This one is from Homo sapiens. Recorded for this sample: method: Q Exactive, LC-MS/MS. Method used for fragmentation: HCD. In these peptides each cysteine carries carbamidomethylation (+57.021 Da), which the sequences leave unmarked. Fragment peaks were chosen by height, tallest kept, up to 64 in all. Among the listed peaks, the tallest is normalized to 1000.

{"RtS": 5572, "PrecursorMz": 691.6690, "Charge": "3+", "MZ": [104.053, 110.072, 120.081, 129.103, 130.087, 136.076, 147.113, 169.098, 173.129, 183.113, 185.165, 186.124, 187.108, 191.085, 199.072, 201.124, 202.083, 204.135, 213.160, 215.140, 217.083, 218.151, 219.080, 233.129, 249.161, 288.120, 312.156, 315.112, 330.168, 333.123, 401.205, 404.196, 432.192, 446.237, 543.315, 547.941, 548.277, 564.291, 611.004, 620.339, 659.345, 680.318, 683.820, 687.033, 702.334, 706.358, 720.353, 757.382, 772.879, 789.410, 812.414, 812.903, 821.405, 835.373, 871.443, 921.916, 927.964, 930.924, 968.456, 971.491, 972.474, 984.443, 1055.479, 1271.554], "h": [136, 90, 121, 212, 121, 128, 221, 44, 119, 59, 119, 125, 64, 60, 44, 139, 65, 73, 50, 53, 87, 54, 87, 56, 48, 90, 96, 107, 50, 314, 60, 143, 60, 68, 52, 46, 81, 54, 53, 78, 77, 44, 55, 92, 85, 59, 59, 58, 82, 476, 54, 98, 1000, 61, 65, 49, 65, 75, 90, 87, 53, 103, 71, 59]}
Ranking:
1) MSNVPYVM[Oxidation]NRGSTPYGGVK - probable, 90%
Mods: oxidation on M8
Chemical formula: C89H141N25O28S2
Calculated monoisotopic mass: 2071.9819 Da
Bonds covered: 6 of 18
Observed mass: 2071.985 Da
Residues the ladder does not order: M1-S2, Y6-T13, P14-V18
Assigned peaks: [(147.113, "y1"), (620.339, "y6"), (772.879, "y14++"), (821.405, "y15++"), (927.964, "y17++"), (219.080, "b2"), (333.123, "b3"), (432.192, "b4"), (129.103, "y1-H2O"), (130.087, "y1-NH3"), (789.410, "y15-CH4SO++"), (812.903, "y15-NH3++"), (315.112, "b3-H2O"), (191.085, "a2"), (404.196, "a4"), (202.083, "int. SN"), (104.053, "imm. M"), (136.076, "imm. Y")]